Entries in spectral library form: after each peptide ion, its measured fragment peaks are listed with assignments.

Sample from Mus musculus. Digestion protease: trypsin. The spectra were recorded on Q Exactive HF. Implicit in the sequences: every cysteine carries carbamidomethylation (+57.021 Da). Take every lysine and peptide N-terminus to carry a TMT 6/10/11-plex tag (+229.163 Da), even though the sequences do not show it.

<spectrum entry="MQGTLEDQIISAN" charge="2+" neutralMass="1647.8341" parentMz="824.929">
<mz>101.072 102.056 110.072 120.081 133.061 136.076 158.093 159.077 173.150 175.119 176.160 183.113 183.149 185.092 187.072 188.160 197.129 199.071 199.181 201.124 204.098 213.087 215.139 226.082 227.066 227.103 230.170 243.134 244.093 245.078 248.181 254.150 273.212 287.192 291.130 315.168 331.218 357.712 358.161 361.211 371.710 376.276 386.260 473.330 485.330 489.270 546.292 559.331 603.310 619.345 629.329 647.339 671.395 686.422 732.432 742.415 743.396 760.424 889.467 1004.494 1021.521 1090.607 1104.555 1132.552</mz>
<intensity>13 21 19 11 58 15 9 12 6 23 6 11 5 7 11 9 7 6 5 8 12 6 6 7 15 6 100 8 22 7 10 6 5 6 6 11 8 7 6 17 6 30 9 8 7 21 16 6 8 13 21 66 5 13 10 7 7 48 32 54 9 6 11 35</intensity>
<annotation>"immonium Q" "immonium E" "" "" "y1" "" "" "int. GT" "" "" "" "int. IS-18" "" "" "y2-17" "" "int. TL-18" "" "" "int. IS" "y2" "" "int. TL" "" "int. ED-18" "" "tag ion" "int. LE" "int. DQ" "int. ED" "" "" "" "" "y3" "" "" "" "int. LED" "b1" "" "" "" "" "" "b2" "b3" "" "" "a4" "b4-18" "b4" "" "" "a5" "b5-18" "b5-17" "b5" "b6" "b7" "" "" "a8" "b8"</annotation>
</spectrum>
Assignment confidence: almost certain